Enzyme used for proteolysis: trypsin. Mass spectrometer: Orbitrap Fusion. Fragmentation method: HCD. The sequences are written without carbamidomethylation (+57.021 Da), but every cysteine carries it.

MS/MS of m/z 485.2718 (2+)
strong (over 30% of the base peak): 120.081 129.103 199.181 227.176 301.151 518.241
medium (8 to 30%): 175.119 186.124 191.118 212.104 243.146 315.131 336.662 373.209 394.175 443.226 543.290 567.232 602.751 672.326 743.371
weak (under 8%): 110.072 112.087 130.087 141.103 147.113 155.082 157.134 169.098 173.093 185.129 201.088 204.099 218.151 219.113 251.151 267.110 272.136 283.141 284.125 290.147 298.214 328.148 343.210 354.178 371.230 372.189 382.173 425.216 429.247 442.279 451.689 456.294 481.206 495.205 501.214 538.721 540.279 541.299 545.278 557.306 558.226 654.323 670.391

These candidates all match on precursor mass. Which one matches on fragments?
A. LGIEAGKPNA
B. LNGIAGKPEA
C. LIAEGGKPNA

Option: C; peptide: LIAEGGKPNA.

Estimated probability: 99%
Explained peaks:
a2 199.181
y2 204.099
b2 227.176
internal-GGK 243.146
y3-H2O 283.141
y3-NH3 284.125
b3 298.214
y3 301.151
internal-AEGG 315.131
y8(2+) 372.189
y4 429.247
b6 541.299
y6 543.290
y7-H2O 654.323
y8 743.371